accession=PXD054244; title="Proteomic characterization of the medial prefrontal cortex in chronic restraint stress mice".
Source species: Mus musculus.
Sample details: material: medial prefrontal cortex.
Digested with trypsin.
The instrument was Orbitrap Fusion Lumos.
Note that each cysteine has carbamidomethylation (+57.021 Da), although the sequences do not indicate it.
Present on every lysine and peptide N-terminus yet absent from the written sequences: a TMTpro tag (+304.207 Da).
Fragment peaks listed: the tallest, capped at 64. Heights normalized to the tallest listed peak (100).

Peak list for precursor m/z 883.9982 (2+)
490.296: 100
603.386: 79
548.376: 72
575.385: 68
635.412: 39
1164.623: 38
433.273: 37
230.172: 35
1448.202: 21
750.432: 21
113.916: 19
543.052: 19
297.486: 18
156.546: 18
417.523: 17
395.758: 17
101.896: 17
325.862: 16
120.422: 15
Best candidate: QGIPTTDDSPK
How sure: very high
Precursor mass error: +6.3 ppm; Cleavages seen: 6 of 10; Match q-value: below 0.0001; From protein: Alanine--tRNA ligase, mitochondrial (Aars2, Q14CH7); Position in protein: 500-510; Organism: Mus musculus; Residues the ladder does not order: P4-D7, P10-K11
Ion assignments:
  433.273 b1
  490.296 b2
  548.376 y2
  575.385 a3
  603.386 b3
  635.412 y3
  750.432 y4
  1164.623 y8